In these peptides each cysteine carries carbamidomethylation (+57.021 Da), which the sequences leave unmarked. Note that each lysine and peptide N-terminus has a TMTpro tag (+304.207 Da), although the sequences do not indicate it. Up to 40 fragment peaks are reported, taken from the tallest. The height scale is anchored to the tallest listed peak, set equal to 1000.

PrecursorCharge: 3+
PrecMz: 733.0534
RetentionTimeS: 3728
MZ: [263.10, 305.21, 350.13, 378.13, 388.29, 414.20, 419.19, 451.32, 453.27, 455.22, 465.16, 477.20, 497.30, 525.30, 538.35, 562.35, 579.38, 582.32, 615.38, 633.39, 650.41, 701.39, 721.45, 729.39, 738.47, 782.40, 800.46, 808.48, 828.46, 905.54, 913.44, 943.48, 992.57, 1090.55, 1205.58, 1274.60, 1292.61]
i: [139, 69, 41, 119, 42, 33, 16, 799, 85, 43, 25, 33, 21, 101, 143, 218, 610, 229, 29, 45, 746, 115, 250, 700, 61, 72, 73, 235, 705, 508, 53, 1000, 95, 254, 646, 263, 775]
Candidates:
  GYGFVDFDSPSAAQK: 0.99
Modified residues: only the fixed ones | Precursor mass error: +1.6 ppm | Share of listed intensity explained: 95% | Source protein: RNA-binding motif, single-stranded-interacting protein 2 (RBMS2, Q15434) | Residues: 98-112 | Order not shown by the fragments: G1-Y2
Ions assigned:
DF internal 263.10
cleaved tag 305.21
FDS internal 350.13
DFD internal 378.13
GFVD internal 419.19
y1 451.32
y6(2+) 453.27
PSAAQ internal 455.22
VDFD internal 477.20
a2 497.30
b2 525.30
y2-NH3 562.35
y2 579.38
b3 582.32
y3-NH3 633.39
y3 650.41
a4 701.39
y4 721.45
b4 729.39
a5 800.46
y5 808.48
b5 828.46
y6 905.54
b6 943.48
y7 992.57
b7 1090.55
b8 1205.58
b9-H2O 1274.60
b9 1292.61

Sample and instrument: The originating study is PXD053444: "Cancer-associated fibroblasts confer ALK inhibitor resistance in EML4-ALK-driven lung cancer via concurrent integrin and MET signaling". Organism of origin: Homo sapiens. Sample conditions: run type: fraction series; extract: whole proteome (no phospho-enrichment); tmt channels: vehicle (DMSO) or ALK inhibitor (AL1), monoculture or coculture with fibroblasts, 4 replicates each; fraction: 16. The protease here was trypsin. The experiment used Q Exactive as its mass spectrometer.